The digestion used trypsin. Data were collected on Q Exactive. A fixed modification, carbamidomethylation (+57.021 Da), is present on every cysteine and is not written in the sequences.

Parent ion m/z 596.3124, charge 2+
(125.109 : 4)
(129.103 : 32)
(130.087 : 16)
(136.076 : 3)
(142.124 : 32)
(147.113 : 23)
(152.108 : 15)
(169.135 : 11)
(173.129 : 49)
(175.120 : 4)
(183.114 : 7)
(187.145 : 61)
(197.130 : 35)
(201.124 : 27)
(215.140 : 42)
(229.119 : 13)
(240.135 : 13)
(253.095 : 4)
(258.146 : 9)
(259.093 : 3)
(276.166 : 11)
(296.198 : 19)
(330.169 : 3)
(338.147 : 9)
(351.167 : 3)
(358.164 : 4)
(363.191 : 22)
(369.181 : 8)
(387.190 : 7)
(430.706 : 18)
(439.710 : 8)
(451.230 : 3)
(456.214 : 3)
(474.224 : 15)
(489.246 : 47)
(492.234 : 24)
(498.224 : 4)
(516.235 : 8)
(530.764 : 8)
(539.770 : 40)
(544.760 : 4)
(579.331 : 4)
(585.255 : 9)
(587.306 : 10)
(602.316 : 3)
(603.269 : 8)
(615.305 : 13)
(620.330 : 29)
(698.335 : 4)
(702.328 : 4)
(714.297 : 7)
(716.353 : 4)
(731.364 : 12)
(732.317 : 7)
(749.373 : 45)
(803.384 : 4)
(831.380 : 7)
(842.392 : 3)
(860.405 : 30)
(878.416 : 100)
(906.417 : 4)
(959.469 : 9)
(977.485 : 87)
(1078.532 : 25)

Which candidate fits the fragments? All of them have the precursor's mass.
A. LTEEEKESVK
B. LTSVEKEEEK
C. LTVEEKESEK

Choose C, LTVEEKESEK. Matched b and y ions stand at 6 for A, 6 for B and 12 for C.

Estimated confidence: secure, 99%
Fragment annotation: 129.103 y1-H2O; 130.087 y1-NH3; 147.113 y1; 173.129 internal-TV-CO; 183.114 internal-TV-H2O; 187.145 a2; 197.130 b2-H2O; 201.124 internal-TV; 215.140 b2; 229.119 internal-VE; 258.146 y2-H2O; 259.093 internal-EE; 296.198 b3-H2O; 330.169 internal-TVE; 358.164 internal-VEE; 363.191 y3; 369.181 internal-EEK-H2O; 387.190 internal-EEK; 430.706 y7-H2O 2+; 439.710 y7 2+; 474.224 y4-H2O; 489.246 y8 2+; 492.234 y4; 516.235 internal-EEKE; 530.764 y9-H2O 2+; 539.770 y9 2+; 587.306 p-H2O 2+; 602.316 y5-H2O; 620.330 y5; 731.364 y6-H2O; 749.373 y6; 860.405 y7-H2O; 878.416 y7; 959.469 y8-H2O; 977.485 y8; 1078.532 y9